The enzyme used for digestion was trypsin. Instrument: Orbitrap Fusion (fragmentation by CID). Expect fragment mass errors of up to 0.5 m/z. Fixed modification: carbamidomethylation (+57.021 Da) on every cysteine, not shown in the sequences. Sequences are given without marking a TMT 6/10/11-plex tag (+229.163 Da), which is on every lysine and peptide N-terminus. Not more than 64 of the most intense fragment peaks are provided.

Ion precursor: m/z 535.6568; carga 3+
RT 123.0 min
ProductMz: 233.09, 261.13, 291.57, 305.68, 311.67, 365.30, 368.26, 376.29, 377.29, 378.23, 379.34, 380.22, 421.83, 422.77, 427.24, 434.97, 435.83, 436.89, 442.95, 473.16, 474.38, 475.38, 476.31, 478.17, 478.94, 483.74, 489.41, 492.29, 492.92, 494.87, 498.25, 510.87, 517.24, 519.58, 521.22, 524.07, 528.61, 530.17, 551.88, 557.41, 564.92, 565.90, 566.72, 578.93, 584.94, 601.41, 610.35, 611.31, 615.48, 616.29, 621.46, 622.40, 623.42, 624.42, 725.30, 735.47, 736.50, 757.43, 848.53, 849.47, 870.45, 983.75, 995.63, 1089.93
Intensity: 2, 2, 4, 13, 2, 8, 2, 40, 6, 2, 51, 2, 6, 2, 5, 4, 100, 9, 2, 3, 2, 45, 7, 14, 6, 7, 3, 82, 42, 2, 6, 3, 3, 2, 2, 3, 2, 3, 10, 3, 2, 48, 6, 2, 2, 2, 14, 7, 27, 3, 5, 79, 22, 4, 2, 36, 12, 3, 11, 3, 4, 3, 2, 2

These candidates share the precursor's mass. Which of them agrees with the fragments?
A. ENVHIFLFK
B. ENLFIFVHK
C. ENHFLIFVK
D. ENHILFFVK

The answer is ENHFLIFVK, option C.

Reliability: high
Annotated peaks: 435.83 [b5²⁺], 492.29 [b6²⁺], 622.40 [y3], 379.34 [b4²⁺], 565.90 [b7²⁺], 475.38 [y2], 376.29 [y1], 735.47 [y4], 615.48 [b8²⁺], 623.42 [y3+i], 610.35 [b3], 305.68 [b3²⁺], 736.50 [y4+i], 848.53 [y5], 611.31 [b3+i], 476.31 [y2+i], 377.29 [y1+i], 498.25 [y6²⁺], 870.45 [b5], 757.43 [b4], 849.47 [y5+i], 473.16 [b2], 368.26 [y4²⁺], 311.67 [y3²⁺], 995.63 [y6]